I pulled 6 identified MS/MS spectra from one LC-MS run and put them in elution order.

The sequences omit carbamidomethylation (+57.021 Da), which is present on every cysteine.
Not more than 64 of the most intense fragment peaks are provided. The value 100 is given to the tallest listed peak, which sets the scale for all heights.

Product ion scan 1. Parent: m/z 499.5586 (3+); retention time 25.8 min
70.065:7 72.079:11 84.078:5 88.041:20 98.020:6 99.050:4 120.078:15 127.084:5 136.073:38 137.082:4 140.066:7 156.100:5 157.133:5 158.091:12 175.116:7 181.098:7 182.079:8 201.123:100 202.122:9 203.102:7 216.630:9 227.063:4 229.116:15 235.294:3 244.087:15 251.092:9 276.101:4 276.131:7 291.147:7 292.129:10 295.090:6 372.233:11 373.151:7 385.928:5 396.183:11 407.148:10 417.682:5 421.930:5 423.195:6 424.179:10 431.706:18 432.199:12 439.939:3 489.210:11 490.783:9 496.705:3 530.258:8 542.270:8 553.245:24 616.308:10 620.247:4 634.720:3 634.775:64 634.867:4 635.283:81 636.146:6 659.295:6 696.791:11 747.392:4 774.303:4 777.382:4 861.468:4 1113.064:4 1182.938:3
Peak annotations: 175.12 = y(1), 396.18 = y(6)²⁺, 431.71 = y(7)²⁺, 489.21 = y(8)²⁺, 553.25 = y(9)²⁺, 634.78 = y(10)²⁺, 229.12 = b(2), 158.09 = y(1)-NH3, 530.26 = y(4)-NH3, 659.30 = y(5)-NH3, 423.20 = y(7)-NH3²⁺, 88.04 = a(1), 201.12 = a(2), 292.13 = internal-YQ, 136.07 = immonium Y, 635.28 = y(10)²⁺ iso1
Best candidate: DIYQDADEDTRR
Match probability: 99%

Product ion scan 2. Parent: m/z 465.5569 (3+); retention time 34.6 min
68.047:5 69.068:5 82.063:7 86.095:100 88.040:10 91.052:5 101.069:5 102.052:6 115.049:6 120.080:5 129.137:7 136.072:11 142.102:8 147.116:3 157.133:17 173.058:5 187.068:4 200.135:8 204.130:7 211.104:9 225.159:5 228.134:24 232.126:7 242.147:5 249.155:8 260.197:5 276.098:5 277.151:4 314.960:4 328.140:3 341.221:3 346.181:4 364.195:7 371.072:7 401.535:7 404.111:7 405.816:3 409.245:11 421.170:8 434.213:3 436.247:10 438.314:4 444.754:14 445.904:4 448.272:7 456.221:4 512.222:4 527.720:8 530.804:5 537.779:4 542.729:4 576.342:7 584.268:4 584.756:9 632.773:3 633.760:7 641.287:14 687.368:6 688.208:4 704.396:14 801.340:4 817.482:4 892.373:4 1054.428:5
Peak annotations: 147.12 = y(1), 1054.43 = y(8), 527.72 = y(8)²⁺, 584.27 = y(9)²⁺, 641.29 = y(10)²⁺, 228.13 = b(2), 341.22 = b(3), 632.77 = y(10)-NH3²⁺, 211.10 = b(2)-NH3, 86.10 = immonium L/I
Best candidate: INIYYEEHEGK
Match probability: 85%
Alternatives: anything else, 15%

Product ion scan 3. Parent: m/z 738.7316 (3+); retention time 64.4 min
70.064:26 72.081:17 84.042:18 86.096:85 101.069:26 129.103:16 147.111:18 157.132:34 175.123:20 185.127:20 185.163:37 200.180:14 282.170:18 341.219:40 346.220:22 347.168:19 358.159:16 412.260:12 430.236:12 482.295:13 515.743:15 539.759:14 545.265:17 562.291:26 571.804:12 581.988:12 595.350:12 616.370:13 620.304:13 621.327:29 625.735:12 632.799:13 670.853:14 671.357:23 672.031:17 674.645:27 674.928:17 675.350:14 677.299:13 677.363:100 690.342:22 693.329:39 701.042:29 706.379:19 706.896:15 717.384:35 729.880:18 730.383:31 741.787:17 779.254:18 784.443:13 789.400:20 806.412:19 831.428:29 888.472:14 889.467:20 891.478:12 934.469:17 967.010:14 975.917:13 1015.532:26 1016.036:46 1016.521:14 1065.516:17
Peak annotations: 147.11 = y(1), 690.34 = y(7), 789.40 = y(8), 888.47 = y(9), 831.43 = y(16)²⁺, 967.01 = y(19)²⁺, 1015.53 = y(20)²⁺, 185.13 = b(2), 129.10 = y(1)-H2O, 157.13 = a(2), 482.30 = internal-PGTLL, 70.06 = immonium P, 72.08 = immonium V, 86.10 = immonium L/I, 101.07 = immonium Q, 1016.04 = y(20)²⁺ iso1
Best candidate: IAPGTLLGTTHTYVVASGAQEK
Match probability: 90%

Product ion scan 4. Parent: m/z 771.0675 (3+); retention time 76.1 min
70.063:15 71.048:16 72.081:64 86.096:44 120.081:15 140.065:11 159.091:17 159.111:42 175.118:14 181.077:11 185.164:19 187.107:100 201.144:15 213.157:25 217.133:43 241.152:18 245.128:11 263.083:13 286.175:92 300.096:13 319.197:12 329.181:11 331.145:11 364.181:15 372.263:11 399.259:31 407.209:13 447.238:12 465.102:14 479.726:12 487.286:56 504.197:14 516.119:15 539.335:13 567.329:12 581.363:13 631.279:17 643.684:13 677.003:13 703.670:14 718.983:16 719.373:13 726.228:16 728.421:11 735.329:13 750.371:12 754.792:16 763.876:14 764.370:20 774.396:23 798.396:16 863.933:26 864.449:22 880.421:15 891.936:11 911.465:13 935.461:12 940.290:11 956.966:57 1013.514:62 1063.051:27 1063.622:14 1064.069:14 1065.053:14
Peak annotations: 319.20 = y(3), 487.29 = y(5), 774.40 = y(8), 763.88 = y(15)²⁺, 863.93 = y(17)²⁺, 956.97 = y(18)²⁺, 1013.51 = y(19)²⁺, 1063.05 = y(20)²⁺, 187.11 = b(2), 286.18 = b(3), 399.26 = b(4), 567.33 = b(5)-H2O, 159.11 = a(2), 185.16 = internal-VL-CO, 213.16 = internal-VL, 329.18 = internal-SIQ, 70.06 = immonium P, 72.08 = immonium V, 86.10 = immonium L/I, 159.09 = immonium W
Best candidate: SVVLWSIQDHISATATDPAATK
Match probability: 90%

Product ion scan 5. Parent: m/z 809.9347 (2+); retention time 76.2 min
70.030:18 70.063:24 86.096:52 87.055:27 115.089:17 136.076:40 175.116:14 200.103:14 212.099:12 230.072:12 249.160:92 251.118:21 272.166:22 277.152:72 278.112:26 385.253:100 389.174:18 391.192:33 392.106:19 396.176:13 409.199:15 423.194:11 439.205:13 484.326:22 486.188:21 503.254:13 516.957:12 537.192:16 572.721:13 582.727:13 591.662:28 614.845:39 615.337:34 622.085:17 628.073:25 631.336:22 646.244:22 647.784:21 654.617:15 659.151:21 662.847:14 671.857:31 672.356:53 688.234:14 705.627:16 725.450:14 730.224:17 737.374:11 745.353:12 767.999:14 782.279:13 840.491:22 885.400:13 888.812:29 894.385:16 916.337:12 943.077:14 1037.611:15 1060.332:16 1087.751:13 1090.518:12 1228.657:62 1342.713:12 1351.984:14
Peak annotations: 175.12 = y(1), 385.25 = y(3), 484.33 = y(4), 725.45 = y(6), 840.49 = y(7), 1228.66 = y(10), 614.85 = y(10)²⁺, 1342.71 = y(11), 671.86 = y(11)²⁺, 277.15 = b(2), 391.19 = b(3), 894.39 = b(7), 662.85 = y(11)-H2O²⁺, 249.16 = a(2), 212.10 = internal-NP, 278.11 = internal-YN, 70.06 = immonium P, 86.10 = immonium L/I, 87.06 = immonium N, 136.08 = immonium Y
Best candidate: LYNPYQDLQVPIR
Match probability: 99%

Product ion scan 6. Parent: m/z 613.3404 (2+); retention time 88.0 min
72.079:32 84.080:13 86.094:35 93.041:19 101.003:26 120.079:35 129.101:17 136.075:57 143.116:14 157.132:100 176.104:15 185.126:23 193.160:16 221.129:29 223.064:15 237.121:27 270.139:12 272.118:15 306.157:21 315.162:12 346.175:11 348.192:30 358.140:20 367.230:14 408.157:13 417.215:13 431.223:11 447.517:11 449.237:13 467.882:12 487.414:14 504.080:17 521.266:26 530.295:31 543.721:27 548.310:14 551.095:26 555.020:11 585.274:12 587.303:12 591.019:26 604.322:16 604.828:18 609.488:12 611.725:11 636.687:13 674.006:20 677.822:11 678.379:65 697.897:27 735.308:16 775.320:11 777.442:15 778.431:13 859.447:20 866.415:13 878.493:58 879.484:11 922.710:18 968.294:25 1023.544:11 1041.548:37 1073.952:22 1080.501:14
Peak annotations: 678.38 = y(5), 777.44 = y(6), 878.49 = y(7), 1041.55 = y(8), 185.13 = b(2), 348.19 = b(3), 449.24 = b(4), 548.31 = b(5), 604.32 = y(4)-NH3, 1023.54 = y(8)-H2O, 431.22 = b(4)-H2O, 530.30 = b(5)-H2O, 157.13 = a(2), 604.83 = precursor-NH3²⁺, 72.08 = immonium V, 86.09 = immonium L/I, 120.08 = immonium F, 136.08 = immonium Y
Best candidate: AIYTVGFWIR
Match probability: 90%

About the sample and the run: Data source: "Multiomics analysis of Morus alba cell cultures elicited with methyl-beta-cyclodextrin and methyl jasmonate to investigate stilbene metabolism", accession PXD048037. Sampled organism(s): Morus alba. Recorded for this sample: material: suspension culture cells; extract: total protein, phenol extraction, tryptic digest. The digest was prepared with trypsin. The peptide ions were fragmented by CID; the mass spectrometer was 6550 iFunnel Q-TOF LC/MS.